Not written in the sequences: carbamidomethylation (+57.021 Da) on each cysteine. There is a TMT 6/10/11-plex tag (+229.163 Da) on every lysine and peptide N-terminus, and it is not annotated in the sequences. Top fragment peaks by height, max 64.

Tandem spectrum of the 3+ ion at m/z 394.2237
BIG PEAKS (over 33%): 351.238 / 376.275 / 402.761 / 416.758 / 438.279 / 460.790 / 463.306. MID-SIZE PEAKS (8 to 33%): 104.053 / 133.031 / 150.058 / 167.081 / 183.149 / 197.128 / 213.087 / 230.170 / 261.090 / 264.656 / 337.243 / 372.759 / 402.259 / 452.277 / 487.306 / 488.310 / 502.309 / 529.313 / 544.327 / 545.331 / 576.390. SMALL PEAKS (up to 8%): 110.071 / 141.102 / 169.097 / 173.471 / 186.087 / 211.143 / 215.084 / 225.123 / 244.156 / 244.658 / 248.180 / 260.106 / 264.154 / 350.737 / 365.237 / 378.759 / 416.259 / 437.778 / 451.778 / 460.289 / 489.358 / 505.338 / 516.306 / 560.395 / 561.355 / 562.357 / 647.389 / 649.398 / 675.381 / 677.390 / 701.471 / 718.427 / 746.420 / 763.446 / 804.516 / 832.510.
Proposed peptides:
1. KGGMAQM 85%
2. anything else 15%
Explained intensity: 28%; Bonds covered: 4 of 6; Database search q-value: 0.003; Protein: Glucanase (CTHT_0031000, G0S477); Measured neutral mass: 1179.649 Da; Specificity: one end was not made by the enzyme
Peak labels:
104.053 → immonium M
150.058 → y1
230.170 → intact tag
260.106 → y2-H2O
261.090 → y2-NH3
351.238 → b3^2
416.758 → b4^2
452.277 → b5^2
516.306 → b6^2
701.471 → b3
804.516 → a4
832.510 → b4

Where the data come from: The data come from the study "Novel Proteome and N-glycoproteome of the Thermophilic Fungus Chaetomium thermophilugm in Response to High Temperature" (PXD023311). Organism: Thermochaetoides thermophila. The sample: strain: CGMCC 3.17990; material: mycelium; medium: CCM medium; time: 3 days growth; temperature: 30, 50 and 55 °C mixed in one TMT set; fraction: 16. Peptides were produced with trypsin as the protease. Spectra were recorded on Q Exactive Plus using HCD fragmentation.